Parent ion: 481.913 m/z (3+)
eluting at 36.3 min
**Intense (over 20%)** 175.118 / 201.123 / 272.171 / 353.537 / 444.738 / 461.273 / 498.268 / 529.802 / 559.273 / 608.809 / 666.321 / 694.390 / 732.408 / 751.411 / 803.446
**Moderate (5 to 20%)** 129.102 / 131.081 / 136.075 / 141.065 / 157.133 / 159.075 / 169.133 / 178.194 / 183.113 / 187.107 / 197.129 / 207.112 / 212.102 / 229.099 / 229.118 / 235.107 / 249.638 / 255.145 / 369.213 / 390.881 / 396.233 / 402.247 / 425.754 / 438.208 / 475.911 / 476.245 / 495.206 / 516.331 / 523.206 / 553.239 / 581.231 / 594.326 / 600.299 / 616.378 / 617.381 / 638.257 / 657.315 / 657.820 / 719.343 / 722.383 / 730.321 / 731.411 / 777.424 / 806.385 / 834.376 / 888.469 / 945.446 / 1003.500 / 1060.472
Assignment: C(+39.99)LEHALTARHPR
How sure: moderate, 75%
Runners-up: -
Fragment matches: {"y1+": 175.118, "y2+": 272.171, "y6++": 369.213, "y7++": 425.754, "y8++": 461.273, "y9++": 529.802, "y9+++": 353.537, "y10++": 594.326, "y2-NH3+": 255.145, "a2+": 229.099, "prec-H2O+++": 475.911, "prec-NH3+++": 476.245}

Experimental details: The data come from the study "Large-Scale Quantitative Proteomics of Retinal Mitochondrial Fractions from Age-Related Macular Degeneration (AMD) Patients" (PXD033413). Species sampled: Homo sapiens. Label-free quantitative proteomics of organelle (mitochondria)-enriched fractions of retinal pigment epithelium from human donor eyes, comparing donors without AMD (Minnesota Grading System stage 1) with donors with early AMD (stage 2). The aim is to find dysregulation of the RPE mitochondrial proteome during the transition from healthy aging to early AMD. The sample: material: retinal pigment epithelium, organelle-enriched fraction; clinical group: early AMD (Minnesota Grading System stage 2). The peptides result from digestion with trypsin. Acquisition instrument: Orbitrap Fusion Lumos.